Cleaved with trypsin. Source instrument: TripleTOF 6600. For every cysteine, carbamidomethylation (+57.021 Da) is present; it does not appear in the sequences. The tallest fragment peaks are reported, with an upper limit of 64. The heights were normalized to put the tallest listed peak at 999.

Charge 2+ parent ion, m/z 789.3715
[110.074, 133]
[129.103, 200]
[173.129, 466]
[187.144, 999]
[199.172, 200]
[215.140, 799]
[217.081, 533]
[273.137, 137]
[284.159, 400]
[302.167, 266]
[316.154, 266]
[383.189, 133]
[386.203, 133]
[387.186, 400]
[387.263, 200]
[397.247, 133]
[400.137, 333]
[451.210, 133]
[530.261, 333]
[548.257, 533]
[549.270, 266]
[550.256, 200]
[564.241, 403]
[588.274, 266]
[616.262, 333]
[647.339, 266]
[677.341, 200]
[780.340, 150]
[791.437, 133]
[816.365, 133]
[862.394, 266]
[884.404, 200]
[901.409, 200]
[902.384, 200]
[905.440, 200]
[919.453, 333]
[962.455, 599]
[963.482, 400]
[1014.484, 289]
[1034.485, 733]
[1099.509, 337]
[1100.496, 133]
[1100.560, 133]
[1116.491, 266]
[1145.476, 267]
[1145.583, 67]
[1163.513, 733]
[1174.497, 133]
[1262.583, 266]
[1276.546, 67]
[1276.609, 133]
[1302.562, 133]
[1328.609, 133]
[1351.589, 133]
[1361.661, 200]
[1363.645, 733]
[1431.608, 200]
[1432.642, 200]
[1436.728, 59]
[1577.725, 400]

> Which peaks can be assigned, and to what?
564.241	y4+
677.341	y5+ +L
905.440	y7+ +DL
962.455	y8+ +G
1099.509	y9+ +H
550.256	y9++
1262.583	y10+ +Y
1361.661	y11+ +V
217.081	b2+ +SE
316.154	b3+ +V
616.262	b5+ +YH
901.409	b8+ +GDL
451.210	b8++
1014.484	b9+ +L
1174.497	b10+ +C
1302.562	b11+ +Q
1431.608	b12+ +E
129.103	y1-H2O+
386.203	y3-H2O+
387.186	y3-NH3+
588.274	a5+
1577.725	precursor+
110.074	imm(H)

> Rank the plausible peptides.
SEVYHGDLLCQEK
Estimated probability: 0.90